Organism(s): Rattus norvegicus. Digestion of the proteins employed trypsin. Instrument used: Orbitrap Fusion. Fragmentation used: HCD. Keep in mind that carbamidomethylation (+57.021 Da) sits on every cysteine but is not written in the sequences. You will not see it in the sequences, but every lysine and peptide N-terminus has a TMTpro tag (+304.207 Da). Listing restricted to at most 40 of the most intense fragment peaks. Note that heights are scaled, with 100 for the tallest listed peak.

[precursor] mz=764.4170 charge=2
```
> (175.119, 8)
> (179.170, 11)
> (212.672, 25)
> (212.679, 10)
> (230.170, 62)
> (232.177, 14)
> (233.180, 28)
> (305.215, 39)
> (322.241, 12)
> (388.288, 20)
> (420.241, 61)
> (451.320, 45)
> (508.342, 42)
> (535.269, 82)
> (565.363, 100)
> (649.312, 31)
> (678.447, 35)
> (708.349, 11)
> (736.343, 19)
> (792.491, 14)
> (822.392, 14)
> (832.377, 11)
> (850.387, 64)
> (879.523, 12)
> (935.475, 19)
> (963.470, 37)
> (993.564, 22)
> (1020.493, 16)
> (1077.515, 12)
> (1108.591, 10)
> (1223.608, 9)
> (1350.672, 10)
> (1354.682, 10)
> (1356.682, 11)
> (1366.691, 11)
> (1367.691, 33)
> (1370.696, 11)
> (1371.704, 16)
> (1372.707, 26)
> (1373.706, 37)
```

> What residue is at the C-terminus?
Lysine, written K.

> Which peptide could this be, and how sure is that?
DDNSNLGGK [very high]

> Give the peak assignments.
565.36 y(3) | 535.27 b(2) | 850.39 b(5) | 420.24 b(1) | 451.32 y(1) | 508.34 y(2) | 305.22 tag ion | 963.47 b(6) | 678.45 y(4) | 649.31 b(3) | 993.56 y(7) | 935.48 a(6) | 736.34 b(4) | 1020.49 b(7) | 792.49 y(5) | 822.39 a(5) | 879.52 y(6) | 1077.52 b(8) | 708.35 a(4) | 832.38 b(5)-H2O | 1108.59 y(8)

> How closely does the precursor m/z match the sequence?
Theoretical m/z 764.4166; mass error +0.6 ppm.

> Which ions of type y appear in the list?
y1, y2, y3, y4, y5, y6, y7 and y8.